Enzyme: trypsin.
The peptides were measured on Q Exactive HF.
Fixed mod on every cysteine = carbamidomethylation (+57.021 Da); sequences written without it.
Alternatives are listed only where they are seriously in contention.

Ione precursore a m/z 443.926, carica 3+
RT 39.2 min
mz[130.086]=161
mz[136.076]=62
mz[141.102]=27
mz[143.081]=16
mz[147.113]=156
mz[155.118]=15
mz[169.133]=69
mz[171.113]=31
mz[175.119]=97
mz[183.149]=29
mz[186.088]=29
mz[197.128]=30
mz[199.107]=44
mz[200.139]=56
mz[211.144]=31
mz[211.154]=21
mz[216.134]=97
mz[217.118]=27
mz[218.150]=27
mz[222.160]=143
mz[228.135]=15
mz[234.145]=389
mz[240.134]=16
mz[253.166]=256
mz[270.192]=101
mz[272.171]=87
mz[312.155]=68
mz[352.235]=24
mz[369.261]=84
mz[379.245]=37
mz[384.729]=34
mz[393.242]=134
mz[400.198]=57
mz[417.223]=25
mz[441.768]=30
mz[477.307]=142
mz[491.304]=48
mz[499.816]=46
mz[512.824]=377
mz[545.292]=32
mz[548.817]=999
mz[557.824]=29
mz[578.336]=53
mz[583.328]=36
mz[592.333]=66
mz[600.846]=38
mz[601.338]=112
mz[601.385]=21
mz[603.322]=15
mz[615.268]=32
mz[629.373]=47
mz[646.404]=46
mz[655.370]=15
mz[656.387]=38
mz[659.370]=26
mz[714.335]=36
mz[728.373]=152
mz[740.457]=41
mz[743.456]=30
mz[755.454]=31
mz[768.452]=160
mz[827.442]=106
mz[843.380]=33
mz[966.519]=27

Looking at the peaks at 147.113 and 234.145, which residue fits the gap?
The residue matching the gap of 87.032 is serine (S), residue mass 87.032.

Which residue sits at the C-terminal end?
Lysine, symbol K.

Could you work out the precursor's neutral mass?
(m/z − 1.00728) × 3 = 1328.756 Da.

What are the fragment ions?
130.086 [y1-NH3] | 136.076 [immonium Y] | 147.113 [y1] | 169.133 [VP-CO internal] | 197.128 [VP internal] | 216.134 [y2-H2O] | 217.118 [y2-NH3] | 234.145 [y2] | 253.166 [b2-NH3] | 270.192 [b2] | 312.155 [PVD internal] | 352.235 [b3-NH3] | 369.261 [b3] | 384.729 [b6-NH3^2] | 393.242 [b6^2] | 417.223 [PYR internal] | 441.768 [b7^2] | 491.304 [b8^2] | 545.292 [y5] | 548.817 [b9^2] | 583.328 [b10-H2O^2] | 592.333 [b10^2] | 601.385 [a5] | 629.373 [b5] | 728.373 [PYRPVD internal] | 768.452 [b6-NH3]

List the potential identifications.
IRVPYRPVDSK
Probability correct: 99%
Other possibilities: nothing close

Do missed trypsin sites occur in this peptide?
Cleavage did not occur after R2; the total is 1.

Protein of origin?
Tripeptidyl-peptidase 2 (KK1_016535, A0A151T4Q0), residues 840 to 850.